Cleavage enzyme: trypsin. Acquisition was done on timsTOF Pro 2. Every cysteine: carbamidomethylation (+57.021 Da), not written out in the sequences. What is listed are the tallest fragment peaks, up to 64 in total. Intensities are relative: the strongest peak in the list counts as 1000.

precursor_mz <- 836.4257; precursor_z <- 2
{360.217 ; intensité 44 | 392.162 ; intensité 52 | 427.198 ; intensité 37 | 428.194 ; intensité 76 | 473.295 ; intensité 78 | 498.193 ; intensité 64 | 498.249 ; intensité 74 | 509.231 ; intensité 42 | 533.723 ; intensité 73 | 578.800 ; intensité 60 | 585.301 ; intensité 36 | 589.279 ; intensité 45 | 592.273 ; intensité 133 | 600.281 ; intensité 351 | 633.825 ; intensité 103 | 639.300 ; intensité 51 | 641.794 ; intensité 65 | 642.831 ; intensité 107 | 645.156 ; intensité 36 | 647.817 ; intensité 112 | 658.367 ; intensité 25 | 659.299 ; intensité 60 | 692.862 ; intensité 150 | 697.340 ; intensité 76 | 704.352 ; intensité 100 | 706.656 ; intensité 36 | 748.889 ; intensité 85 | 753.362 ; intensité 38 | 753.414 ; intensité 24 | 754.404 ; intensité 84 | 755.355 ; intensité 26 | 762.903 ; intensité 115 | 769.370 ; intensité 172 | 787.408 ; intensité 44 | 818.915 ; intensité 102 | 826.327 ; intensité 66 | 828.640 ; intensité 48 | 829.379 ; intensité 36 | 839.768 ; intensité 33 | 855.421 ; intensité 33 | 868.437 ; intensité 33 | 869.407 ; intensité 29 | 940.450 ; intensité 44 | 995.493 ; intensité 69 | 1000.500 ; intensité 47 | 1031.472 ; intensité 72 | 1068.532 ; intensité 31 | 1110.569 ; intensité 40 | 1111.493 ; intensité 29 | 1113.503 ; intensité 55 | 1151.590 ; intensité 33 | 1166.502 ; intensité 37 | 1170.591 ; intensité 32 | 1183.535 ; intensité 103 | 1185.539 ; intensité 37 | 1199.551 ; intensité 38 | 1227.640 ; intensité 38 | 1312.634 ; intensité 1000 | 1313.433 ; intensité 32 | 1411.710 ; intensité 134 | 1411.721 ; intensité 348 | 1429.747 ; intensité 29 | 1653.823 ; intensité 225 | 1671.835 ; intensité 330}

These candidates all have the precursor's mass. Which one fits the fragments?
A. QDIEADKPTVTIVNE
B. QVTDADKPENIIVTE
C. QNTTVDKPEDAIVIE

C, peptide QNTTVDKPEDAIVIE.

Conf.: 99%
Peaks accounted for: 360.217 (y3), 427.198 (b4-H2O), 473.295 (y4), 498.249 (b9-H2O^2), 600.281 (b11^2), 647.817 (b12-H2O^2), 659.299 (b6), 697.340 (b13-H2O^2), 762.903 (b14^2), 769.370 (b7-H2O), 787.408 (b7), 995.493 (b9-H2O), 1110.569 (y10-H2O), 1111.493 (b10-NH3), 1199.551 (b11), 1227.640 (y11), 1312.634 (b12), 1411.710 (b13), 1411.721 (y13-H2O), 1429.747 (y13), 1671.835 (prec)